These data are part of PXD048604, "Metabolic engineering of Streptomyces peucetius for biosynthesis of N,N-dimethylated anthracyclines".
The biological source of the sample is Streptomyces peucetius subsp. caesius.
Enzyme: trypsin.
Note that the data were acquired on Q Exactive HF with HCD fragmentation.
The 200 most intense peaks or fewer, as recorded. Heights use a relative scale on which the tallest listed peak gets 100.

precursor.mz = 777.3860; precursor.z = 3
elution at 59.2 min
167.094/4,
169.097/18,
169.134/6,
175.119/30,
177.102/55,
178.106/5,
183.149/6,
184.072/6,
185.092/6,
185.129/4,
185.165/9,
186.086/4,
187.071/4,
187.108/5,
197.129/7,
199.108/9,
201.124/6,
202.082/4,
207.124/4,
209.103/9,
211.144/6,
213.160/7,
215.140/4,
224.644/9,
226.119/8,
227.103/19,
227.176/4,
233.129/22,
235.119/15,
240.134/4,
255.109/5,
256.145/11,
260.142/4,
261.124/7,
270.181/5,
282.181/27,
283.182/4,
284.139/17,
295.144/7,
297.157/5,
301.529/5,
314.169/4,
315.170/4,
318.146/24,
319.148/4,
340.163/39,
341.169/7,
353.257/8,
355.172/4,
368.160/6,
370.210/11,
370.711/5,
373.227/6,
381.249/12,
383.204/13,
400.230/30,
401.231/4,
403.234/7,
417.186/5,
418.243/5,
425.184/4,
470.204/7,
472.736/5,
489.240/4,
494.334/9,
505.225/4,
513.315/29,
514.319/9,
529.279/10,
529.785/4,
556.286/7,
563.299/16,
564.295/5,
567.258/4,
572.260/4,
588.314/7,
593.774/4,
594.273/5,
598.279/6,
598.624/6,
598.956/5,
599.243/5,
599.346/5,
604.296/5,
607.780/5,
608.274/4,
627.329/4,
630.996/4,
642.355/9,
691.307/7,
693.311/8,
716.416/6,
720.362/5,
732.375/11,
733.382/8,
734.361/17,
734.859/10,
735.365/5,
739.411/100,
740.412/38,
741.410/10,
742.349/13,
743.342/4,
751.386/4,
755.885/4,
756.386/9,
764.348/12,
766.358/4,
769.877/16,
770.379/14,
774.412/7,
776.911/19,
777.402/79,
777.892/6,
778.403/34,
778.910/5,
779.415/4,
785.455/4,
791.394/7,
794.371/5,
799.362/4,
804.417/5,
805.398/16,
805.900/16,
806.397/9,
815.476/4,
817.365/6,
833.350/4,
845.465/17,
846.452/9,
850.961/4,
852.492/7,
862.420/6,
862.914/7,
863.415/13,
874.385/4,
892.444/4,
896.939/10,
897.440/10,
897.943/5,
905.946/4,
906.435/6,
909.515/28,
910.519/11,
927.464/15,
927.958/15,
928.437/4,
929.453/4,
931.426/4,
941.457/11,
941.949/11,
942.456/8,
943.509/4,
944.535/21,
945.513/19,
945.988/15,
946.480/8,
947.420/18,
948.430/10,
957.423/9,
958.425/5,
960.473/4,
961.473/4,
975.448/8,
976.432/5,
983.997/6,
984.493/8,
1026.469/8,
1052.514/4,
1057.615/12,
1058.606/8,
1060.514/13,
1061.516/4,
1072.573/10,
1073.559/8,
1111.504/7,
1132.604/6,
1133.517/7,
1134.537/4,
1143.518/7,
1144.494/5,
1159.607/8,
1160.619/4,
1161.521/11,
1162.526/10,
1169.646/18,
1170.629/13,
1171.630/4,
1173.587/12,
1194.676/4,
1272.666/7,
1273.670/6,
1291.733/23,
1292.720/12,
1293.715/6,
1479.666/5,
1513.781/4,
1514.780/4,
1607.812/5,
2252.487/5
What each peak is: y1 175.119, a1 177.102, a1 iso1 178.106, int. PGA 226.119, int. PYG 318.146, int. PYG iso1 319.148, a2 340.163, a2 iso1 341.169, b2 368.160, y7++ 370.210, y7++ iso1 370.711, y4-NH3 383.204, y4 400.230, y4 iso1 401.231, y8-NH3++ 418.243, b3 425.184, y5 513.315, y5 iso1 514.319, b10-H2O++ 572.260, y6 642.355, y13-NH3++ 720.362, y7 739.411, y7 iso1 740.412, y7 iso2 741.410, b7-H2O 799.362, b7 817.365, y8 852.492, b8 874.385, y9 909.515, y9 iso1 910.519, b9-H2O 957.423, b9-H2O iso1 958.425, y10 1072.573, a10 1133.517, b10-H2O 1143.518, b10 1161.521, b10 iso1 1162.526, y11 1169.646, y14 1513.781, y14 iso1 1514.780
First choice: [Carbamidomethyl]-FYGSPHAGTWPYGLPELPGAR 50%; else FYGSPH[Carbamidomethyl]AGTWPYGLPELPGAR 15%
Too few site-determining ions to place the modification firmly.
Precursor neutral mass: 2329.136 Da